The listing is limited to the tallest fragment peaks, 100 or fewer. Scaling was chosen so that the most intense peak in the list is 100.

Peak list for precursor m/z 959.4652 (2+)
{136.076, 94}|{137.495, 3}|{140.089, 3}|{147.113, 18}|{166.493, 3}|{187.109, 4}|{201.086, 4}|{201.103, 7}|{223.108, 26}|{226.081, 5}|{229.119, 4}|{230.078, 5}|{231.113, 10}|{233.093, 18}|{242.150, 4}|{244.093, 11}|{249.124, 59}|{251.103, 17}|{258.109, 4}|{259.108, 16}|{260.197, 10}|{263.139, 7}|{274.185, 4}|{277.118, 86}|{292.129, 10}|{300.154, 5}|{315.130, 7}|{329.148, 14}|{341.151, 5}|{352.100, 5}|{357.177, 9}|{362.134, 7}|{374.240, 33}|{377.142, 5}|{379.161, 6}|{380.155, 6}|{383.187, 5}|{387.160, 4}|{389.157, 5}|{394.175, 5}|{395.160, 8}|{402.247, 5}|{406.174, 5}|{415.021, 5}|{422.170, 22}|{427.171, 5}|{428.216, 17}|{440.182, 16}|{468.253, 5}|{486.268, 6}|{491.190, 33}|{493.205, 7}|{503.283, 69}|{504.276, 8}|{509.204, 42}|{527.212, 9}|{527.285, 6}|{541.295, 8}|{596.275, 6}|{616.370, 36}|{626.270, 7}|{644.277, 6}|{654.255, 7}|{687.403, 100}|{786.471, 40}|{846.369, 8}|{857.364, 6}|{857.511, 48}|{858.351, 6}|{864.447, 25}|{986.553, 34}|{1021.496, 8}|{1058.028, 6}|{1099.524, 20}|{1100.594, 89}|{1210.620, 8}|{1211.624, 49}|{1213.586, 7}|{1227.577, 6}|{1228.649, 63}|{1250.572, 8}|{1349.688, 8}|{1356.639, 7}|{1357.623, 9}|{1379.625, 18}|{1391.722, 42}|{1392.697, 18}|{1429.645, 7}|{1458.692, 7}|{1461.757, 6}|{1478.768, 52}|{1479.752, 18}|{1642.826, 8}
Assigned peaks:
- y1 +K, 147.113
- y2 +I, 260.197
- y3 +N, 374.240
- y4 +E, 503.283
- y5 +I, 616.370
- y6 +A, 687.403
- y7 +V, 786.471
- y8 +A, 857.511
- y9 +E, 986.553
- y10 +N, 1100.594
- y11 +Q, 1228.649
- y12 +Y, 1391.722
- b2 +EF, 277.118
- b3 +Y, 440.182
- b4 +S, 527.212
- y11-NH3, 1211.624
- b2-H2O, 259.108
- b3-H2O, 422.170
- b4-H2O, 509.204
- a2, 249.124
- int EA, 201.086
- int YS-CO, 223.108
- int NE-H2O, 226.081
- int YS-H2O, 233.093
- int AVA, 242.150
- int NE, 244.093
- int YS, 251.103
- int YQ, 292.129
- int EAV, 300.154
- int NEA, 315.130
- int IEN, 357.177
- int SYQ, 379.161
- int YQN, 406.174
- int AIEN, 428.216
- int SYQN, 493.205
- immonium Y, 136.076
Assignment: EFYSYQNEAVAIENIK - 0.99
Calculated monoisotopic mass: 1916.9156 Da
Precursor mass error: +0.1 ppm
Bonds covered: 14 of 15
From protein: Microsomal triglyceride transfer protein large subunit (MTTP, P55157)
Residues: 134-149
Species: Homo sapiens
Observed mass: 1916.916 Da

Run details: Species sampled: Homo sapiens. The peptide ions were fragmented by HCD.